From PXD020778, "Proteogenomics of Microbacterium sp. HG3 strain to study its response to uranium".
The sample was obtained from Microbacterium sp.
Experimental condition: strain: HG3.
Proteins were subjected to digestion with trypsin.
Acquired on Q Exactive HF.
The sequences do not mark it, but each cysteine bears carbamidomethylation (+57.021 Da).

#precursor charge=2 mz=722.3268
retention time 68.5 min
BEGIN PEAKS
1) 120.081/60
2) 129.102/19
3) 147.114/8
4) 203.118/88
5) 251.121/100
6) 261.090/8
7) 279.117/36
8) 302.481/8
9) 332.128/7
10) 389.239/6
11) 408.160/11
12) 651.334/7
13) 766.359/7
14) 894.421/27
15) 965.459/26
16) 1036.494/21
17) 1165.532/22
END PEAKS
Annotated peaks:
120.08: F immonium
129.10: y1-H2O
147.11: y1
251.12: a2
261.09: internal-ME
279.12: b2
332.13: internal-MEA
389.24: y3
408.16: b3
651.33: y5
766.36: y6
894.42: y8
965.46: y9
1036.49: y10
1165.53: y11
Sequence: FMEAAGADFDELK (prob. 0.99)
Elemental formula: C64H94N14O22S | Calculated monoisotopic mass: 1442.6388 Da | Precursor error: +0.2 ppm | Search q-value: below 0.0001 | Order not shown by the fragments: F1-M2, G6-A7, F9-D10, E11-L12